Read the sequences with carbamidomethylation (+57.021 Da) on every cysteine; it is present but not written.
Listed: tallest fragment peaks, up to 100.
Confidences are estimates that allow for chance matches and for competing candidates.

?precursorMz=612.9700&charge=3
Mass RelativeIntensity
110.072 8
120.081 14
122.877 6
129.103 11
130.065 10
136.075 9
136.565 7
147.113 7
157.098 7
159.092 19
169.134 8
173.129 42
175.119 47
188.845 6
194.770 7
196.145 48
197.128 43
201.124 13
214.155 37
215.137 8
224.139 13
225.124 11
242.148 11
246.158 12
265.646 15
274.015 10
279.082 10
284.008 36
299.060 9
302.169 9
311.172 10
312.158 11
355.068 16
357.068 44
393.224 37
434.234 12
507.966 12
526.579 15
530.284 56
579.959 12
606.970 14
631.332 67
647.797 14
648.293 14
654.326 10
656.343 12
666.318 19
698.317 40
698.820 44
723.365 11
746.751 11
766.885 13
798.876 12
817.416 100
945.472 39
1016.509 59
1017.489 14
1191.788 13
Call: QLSLTMM[+15.9949]AQWTHFAR
Estimated probability: 80%
Runners-up: QLSLTM[+15.9949]MAQWTHFAR (15%)
Protein match: Carboxylesterase 3 (CES3, Q6UWW8) | Observed mass: 1835.888 Da
Labelled peaks (first sequence): 817.416 -> y(6), 631.332 -> y(5), 1016.509 -> y(8), 530.284 -> y(4), 175.119 -> y(1), 698.820 -> y(11)++ isotope, 197.128 -> internal-LT-H2O, 173.129 -> internal-LS-CO, 698.317 -> y(11)++, 945.472 -> y(7), 393.224 -> y(3), 214.155 -> a(2), 159.092 -> imm. W, 666.318 -> y(11)-CH4SO++, 265.646 -> y(4)++, 648.293 -> y(10)++ isotope, 606.970 -> precursor-H2O+++, 120.081 -> imm. F, 647.797 -> y(10)++, 201.124 -> internal-LS, 224.139 -> b(2)-H2O, 656.343 -> b(6)-H2O, 246.158 -> y(2), 242.148 -> b(2), 312.158 -> b(3)-NH3, 225.124 -> b(2)-NH3, 279.082 -> internal-MM[+15.9949], 311.172 -> b(3)-H2O, 302.169 -> internal-SLT, 215.137 -> internal-LT, 110.072 -> imm. H

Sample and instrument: This sample is of Homo sapiens origin. The protease here was trypsin. How were the ions fragmented? By HCD.